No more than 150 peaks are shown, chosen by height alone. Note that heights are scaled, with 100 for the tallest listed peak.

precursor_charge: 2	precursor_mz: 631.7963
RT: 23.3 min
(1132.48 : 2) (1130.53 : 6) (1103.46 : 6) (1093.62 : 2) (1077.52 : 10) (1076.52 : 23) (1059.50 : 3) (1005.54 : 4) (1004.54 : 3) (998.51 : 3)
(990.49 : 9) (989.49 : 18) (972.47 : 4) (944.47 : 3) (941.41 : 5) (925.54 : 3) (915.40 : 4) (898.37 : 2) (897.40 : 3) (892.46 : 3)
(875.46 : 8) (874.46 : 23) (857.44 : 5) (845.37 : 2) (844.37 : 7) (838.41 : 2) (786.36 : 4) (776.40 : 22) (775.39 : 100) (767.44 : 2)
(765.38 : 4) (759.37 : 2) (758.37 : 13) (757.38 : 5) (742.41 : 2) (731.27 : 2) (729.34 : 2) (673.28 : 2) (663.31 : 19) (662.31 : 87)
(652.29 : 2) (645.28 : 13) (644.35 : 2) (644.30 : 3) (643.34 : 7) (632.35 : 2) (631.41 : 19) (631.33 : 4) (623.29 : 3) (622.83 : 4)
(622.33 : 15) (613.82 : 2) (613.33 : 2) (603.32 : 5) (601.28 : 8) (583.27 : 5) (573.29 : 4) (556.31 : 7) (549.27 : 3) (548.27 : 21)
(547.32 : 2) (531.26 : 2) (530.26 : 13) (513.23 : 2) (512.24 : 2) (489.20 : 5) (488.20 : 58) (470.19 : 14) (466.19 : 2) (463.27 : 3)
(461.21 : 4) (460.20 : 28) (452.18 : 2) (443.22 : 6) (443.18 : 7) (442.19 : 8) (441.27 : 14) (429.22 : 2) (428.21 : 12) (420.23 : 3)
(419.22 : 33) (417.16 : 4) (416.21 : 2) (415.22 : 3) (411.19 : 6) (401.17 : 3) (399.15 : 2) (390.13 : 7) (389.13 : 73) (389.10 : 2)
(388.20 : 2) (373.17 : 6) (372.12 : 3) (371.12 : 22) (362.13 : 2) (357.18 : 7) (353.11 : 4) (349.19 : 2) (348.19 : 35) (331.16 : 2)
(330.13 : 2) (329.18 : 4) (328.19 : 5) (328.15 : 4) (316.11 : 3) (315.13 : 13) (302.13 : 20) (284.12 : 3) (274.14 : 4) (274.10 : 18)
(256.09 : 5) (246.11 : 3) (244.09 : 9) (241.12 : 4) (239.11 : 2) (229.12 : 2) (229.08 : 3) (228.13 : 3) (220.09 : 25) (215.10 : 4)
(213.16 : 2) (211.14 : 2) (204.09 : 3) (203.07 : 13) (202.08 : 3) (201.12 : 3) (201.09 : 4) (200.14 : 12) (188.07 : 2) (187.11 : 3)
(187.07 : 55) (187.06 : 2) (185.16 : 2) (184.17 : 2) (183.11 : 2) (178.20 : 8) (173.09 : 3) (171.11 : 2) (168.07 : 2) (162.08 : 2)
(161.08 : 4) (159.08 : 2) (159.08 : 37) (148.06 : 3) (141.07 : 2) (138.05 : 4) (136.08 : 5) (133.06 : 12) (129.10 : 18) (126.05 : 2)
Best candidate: DASDVINEAKSN, very strong, 99%
Elemental formula: C50H83N15O23; Monoisotopic mass: 1261.5786 Da; Error: -0.5 ppm; Share of listed intensity explained: 78%; Backbone bonds with an ion: 10 of 11; From protein: Uncharacterized protein (LOC112272658, A0A2K1IX92); Protein positions: 201-212; Taxon: Physcomitrium patens; Precursor neutral mass: 1261.578 Da; Residues whose order the peaks leave open: D1-A2
Peak annotations: [(133.06, "y1"), (159.08, "a2"), (173.09, "internal-EA-CO"), (185.16, "internal-VI-CO"), (187.07, "b2"), (187.11, "internal-DV-CO"), (188.07, "b2 M+1"), (200.14, "internal-AK"), (201.09, "internal-EA"), (202.08, "y2-H2O"), (203.07, "y2-NH3"), (213.16, "internal-VI"), (215.10, "internal-DV"), (220.09, "y2"), (228.13, "internal-IN"), (244.09, "internal-NE"), (246.11, "a3"), (256.09, "b3-H2O"), (274.10, "b3"), (284.12, "internal-SDV-H2O"), (302.13, "internal-SDV"), (315.13, "internal-NEA"), (328.19, "internal-DVI"), (329.18, "internal-EAK"), (331.16, "y3-NH3"), (348.19, "y3"), (349.19, "y3 M+1"), (357.18, "internal-INE"), (371.12, "b4-H2O"), (372.12, "b4-H2O M+1"), (373.17, "internal-ASDV"), (388.20, "y7^2"), (389.13, "b4"), (390.13, "b4 M+1"), (415.22, "internal-SDVI"), (416.21, "internal-EAKS"), (419.22, "y4"), (420.23, "y4 M+1"), (428.21, "internal-INEA"), (429.22, "internal-INEA M+1"), (443.22, "internal-NEAK"), (460.20, "a5"), (461.21, "a5 M+1"), (470.19, "b5-H2O"), (488.20, "b5"), (489.20, "b5 M+1"), (530.26, "y5-H2O"), (531.26, "y5-H2O M+1"), (548.27, "y5"), (549.27, "y5 M+1"), (573.29, "a6"), (583.27, "b6-H2O"), (601.28, "b6"), (623.29, "precursor-NH3^2"), (644.30, "y6-H2O"), (645.28, "y6-NH3"), (662.31, "y6"), (663.31, "y6 M+1"), (757.38, "y7-H2O"), (758.37, "y7-NH3"), (759.37, "y7-NH3 M+1"), (775.39, "y7"), (776.40, "y7 M+1"), (844.37, "b8"), (845.37, "b8 M+1"), (857.44, "y8-NH3"), (874.46, "y8"), (875.46, "y8 M+1"), (897.40, "b9-H2O"), (898.37, "b9-NH3"), (915.40, "b9"), (972.47, "y9-NH3"), (989.49, "y9"), (990.49, "y9 M+1"), (1059.50, "y10-NH3"), (1076.52, "y10"), (1077.52, "y10 M+1"), (1130.53, "b11")]

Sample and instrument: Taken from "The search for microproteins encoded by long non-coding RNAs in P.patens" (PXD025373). Sample organism: Physcomitrium patens. The sample: material: gametophore; extract: endogenous peptides. No protease step here; the peptides were measured undigested. Setup: Q Exactive HF, HCD.